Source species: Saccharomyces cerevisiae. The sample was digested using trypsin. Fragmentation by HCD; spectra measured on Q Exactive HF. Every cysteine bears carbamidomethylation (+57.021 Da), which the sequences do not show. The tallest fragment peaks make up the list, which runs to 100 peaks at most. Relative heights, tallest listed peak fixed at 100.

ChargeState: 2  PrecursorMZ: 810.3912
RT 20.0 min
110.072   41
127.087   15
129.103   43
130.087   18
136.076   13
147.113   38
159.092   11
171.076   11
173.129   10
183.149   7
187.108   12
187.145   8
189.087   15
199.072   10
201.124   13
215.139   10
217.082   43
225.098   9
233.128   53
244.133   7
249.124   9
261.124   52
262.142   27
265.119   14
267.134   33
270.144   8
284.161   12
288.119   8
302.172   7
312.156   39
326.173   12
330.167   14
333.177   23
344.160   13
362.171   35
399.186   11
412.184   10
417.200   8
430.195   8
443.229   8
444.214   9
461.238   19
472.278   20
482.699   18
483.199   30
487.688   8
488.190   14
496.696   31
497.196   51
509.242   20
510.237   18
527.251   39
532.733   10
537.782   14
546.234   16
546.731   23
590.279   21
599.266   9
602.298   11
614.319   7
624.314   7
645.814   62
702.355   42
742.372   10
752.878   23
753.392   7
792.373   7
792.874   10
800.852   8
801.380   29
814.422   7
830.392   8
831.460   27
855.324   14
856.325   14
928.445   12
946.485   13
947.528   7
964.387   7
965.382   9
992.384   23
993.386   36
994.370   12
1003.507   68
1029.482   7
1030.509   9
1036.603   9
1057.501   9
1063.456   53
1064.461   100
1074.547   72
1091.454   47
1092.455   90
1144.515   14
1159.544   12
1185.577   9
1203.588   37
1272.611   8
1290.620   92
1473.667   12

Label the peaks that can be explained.
147.113 y1 +K
262.142 y2 +D
333.177 y3 +A
461.238 y4 +Q
590.279 y5 +E
831.460 y7 +KL
946.485 y8 +D
1003.507 y9 +G
1074.547 y10 +A
1203.588 y11 +E
602.298 y11(2+)
1290.620 y12 +S
645.814 y12(2+)
702.355 y13(2+) +I
752.878 y14(2+) +T
217.082 b2 +N(deam)T
330.167 b3 +I
417.200 b4 +S
1030.509 b10
1159.544 b11 +E
1473.667 b14 +QAD
129.103 y1-H2O
130.087 y1-NH3
443.229 y4-H2O
444.214 y4-NH3
1185.577 y11-H2O
1272.611 y12-H2O
199.072 b2-H2O
312.156 b3-H2O
399.186 b4-H2O
599.266 b6-H2O
189.087 a2
302.172 a3
173.129 internal IS-CO
187.145 internal TI-CO
201.124 internal IS
215.139 internal TI
288.119 internal SEA

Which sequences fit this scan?
N(deam)TISEAGDKLEQADK (prob. 99%)

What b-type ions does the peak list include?
b2, b3, b4, b10, b11 and b14.

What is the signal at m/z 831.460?
Peak m/z 831.460 -> y7: the last 7 residues (KLEQADK), charge 1+.

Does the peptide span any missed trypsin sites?
1, C-terminal to K9.